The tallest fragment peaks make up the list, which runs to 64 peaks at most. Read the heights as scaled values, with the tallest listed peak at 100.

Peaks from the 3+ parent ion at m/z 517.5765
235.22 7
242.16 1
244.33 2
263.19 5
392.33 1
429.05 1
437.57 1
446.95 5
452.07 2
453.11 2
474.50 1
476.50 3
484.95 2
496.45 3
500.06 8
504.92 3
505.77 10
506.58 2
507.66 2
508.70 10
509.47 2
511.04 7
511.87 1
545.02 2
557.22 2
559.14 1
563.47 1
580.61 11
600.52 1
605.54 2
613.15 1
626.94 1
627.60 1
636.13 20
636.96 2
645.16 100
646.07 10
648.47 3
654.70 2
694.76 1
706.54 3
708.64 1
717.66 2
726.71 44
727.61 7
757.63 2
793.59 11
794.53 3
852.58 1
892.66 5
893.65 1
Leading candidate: VYEAHVGM(+15.99)SSTEPK
Probability: 99%
Alternative assignments: none close
Modified residues: oxidation on M8; Intensity explained: 60%; Backbone bonds with an ion: 6 of 13; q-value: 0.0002; Neutral mass: 1549.708 Da; Order not fixed by the main ion series: V6-M8, S9-K14
Labelled peaks: 235.22: a2+; 263.19: b2+; 476.50: y9++; 545.02: y10++; 580.61: y11++; 636.13: y12-H2O++ or y12-NH3++; 645.16: y12++; 648.47: y6+; 726.71: y13++

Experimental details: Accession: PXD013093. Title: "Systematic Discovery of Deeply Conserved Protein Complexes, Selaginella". Origin (species): Selaginella moellendorffii. Sample details: run type: fraction series; material: green tissue; extract: native protein extract, size exclusion chromatography; fraction: SEC fraction 23. Protein cleavage by trypsin. Tandem mass spectra were obtained on Orbitrap Fusion Lumos. Fragment tolerance: 0.5 m/z.